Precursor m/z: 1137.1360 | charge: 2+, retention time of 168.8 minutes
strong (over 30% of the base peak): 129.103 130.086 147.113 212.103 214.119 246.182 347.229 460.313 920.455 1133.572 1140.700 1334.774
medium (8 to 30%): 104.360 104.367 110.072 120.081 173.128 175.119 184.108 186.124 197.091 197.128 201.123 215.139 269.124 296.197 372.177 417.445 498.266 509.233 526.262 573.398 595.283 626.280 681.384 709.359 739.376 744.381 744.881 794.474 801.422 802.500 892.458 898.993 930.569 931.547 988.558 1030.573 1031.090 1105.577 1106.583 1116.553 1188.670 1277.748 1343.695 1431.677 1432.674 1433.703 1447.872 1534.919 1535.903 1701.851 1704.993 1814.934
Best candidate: VNPNGSGISLGHPIGATGAIITVK (99%)
Modified residues: none
Calculated monoisotopic mass: 2272.2539 Da
Precursor mass error: +1.5 ppm
Matched intensity: 69%
Bonds covered: 15 of 23
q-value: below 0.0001
Source protein: Acetyl-CoA C-acyltransferase (L490_3211, A0ABR4R9I9)
Organism: Bordetella bronchiseptica
Neutral mass: 2272.257 Da
Order not fixed by the main ion series: V1-N2, P3-S6, P13-I14, G15-A16, T17-A19
Peak annotations: 147.113 y1+ | 246.182 y2+ | 347.229 y3+ | 460.313 y4+ | 573.398 y5+ | 802.500 y8+ | 930.569 y10+ | 1140.700 y12+ | 1277.748 y13+ | 1334.774 y14+ | 1447.872 y15+ | 1534.919 y16+ | 1704.993 y18+ | 1030.573 y22++ | 214.119 b2+ | 626.280 b7+ | 739.376 b8+ | 1133.572 b12+ | 1343.695 b14+ | 129.103 y1-H2O+ | 130.086 y1-NH3+ | 197.091 b2-NH3+ | 1116.553 b12-NH3+ | 186.124 a2+ | 1105.577 a12+ | 173.128 int. IS-CO | 184.108 int. NP-CO | 197.128 int. IT-H2O | 201.123 int. IS | 212.103 int. NP | 215.139 int. IT | 269.124 int. PNG | 526.262 int. PNGSGI | 110.072 immonium H | 1106.583 a12+ isotope

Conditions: The sample under study is from Bordetella bronchiseptica. Experimental condition: material: cells; medium: Stainer-Scholte medium. Digest: trypsin. Analysis was carried out on Q Exactive.